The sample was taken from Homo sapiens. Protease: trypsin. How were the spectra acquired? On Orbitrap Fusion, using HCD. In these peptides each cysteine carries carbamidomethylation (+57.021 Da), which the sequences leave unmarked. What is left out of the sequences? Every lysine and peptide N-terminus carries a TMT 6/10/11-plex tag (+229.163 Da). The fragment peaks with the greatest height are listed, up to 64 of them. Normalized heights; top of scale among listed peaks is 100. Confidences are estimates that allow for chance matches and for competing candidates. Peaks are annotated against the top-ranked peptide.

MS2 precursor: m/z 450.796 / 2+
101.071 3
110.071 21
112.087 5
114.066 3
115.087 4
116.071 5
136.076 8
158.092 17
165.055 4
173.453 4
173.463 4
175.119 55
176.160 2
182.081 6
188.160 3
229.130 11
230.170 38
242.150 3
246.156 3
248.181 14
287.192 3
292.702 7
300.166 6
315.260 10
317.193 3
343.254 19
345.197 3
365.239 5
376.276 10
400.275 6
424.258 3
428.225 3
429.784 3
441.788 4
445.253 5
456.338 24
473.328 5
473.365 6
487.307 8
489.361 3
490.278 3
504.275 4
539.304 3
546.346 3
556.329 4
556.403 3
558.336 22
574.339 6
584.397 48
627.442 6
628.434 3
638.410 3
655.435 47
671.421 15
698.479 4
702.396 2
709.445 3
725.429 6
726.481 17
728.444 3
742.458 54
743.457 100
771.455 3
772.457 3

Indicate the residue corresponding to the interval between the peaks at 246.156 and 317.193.
The two peaks differ by 71.037; this matches alanine (A), residue mass 71.037.

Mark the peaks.
- y1 +R, 175.119
- y2 +A, 246.156
- y3 +A, 317.193
- y6 +AGL, 558.336
- b1 +L, 343.254
- b4 +AGL, 584.397
- b5 +A, 655.435
- y1-NH3, 158.092
- y2-NH3, 229.130
- y3-NH3, 300.166
- a1, 315.260
- a4, 556.403
- a5, 627.442
- parent-H2O++, 441.788
- AGL internal, 242.150
- imm R-NH3, 112.087
- cleaved tag, 230.170

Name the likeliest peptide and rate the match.
  LAGLAAR, secure, 98%